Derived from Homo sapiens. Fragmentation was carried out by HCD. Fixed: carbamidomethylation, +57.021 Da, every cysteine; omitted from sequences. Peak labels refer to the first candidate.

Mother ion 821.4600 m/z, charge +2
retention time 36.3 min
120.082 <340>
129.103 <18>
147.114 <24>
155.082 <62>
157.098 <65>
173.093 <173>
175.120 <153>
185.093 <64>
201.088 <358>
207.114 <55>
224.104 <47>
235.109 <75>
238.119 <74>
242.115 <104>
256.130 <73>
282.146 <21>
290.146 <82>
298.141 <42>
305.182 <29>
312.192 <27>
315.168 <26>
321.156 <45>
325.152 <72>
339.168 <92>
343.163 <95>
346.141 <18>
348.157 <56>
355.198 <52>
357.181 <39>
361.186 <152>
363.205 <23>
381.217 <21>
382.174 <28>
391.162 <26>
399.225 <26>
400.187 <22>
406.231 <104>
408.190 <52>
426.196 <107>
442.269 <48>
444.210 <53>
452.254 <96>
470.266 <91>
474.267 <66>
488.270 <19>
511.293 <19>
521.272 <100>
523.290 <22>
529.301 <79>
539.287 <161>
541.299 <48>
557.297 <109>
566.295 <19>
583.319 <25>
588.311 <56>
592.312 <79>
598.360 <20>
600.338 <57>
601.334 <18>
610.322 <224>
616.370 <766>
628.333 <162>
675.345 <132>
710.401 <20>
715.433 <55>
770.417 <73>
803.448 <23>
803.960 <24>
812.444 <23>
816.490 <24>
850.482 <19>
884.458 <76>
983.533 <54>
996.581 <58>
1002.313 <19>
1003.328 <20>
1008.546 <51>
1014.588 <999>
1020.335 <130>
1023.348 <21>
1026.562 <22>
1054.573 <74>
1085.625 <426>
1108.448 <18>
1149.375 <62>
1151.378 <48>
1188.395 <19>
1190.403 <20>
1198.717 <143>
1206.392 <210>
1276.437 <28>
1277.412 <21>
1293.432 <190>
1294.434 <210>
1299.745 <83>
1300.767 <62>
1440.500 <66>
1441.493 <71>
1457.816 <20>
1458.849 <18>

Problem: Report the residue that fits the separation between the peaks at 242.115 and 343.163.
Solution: The match is threonine (T): gap 101.048, residue mass 101.048.

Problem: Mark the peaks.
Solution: 1014.588 (y10); 616.370 (y6); 1085.625 (y11); 610.322 (b7-H2O); 628.333 (b7); 539.287 (b6-H2O); 1198.717 (y12); 557.297 (b6); 426.196 (b5-H2O); 406.231 (y4); 242.115 (b3); 343.163 (b4); 470.266 (internal-PGTTL); 1299.745 (y13); 529.301 (a6); 238.119 (internal-PGT-H2O); 256.130 (internal-PGT); 325.152 (b4-H2O); 157.098 (a2); 185.093 (b2); 155.082 (internal-PG); 996.581 (y10-H2O); 600.338 (a7); 715.433 (y7); 444.210 (b5); 1008.546 (b11-H2O); 541.299 (internal-PGTTLA); 224.104 (b3-H2O); 357.181 (internal-PGTT); 305.182 (y3); 312.192 (internal-PIT); 399.225 (internal-PTTV); 315.168 (a4); 816.490 (y8); 147.114 (y1); 1026.562 (b11); 1457.816 (y15); 598.360 (y6-H2O); 129.103 (y1-H2O)

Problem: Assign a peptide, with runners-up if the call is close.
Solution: SPGTTLAPTTVPITSAK
ID confidence: high, 99%

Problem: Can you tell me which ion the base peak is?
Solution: That peak, m/z 1014.588, is y10: the last 10 residues (PTTVPITSAK), charge 1+.

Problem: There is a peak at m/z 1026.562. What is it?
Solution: m/z 1026.562 is labelled b11, which refers to the first 11 residues (SPGTTLAPTTV), charge 1+.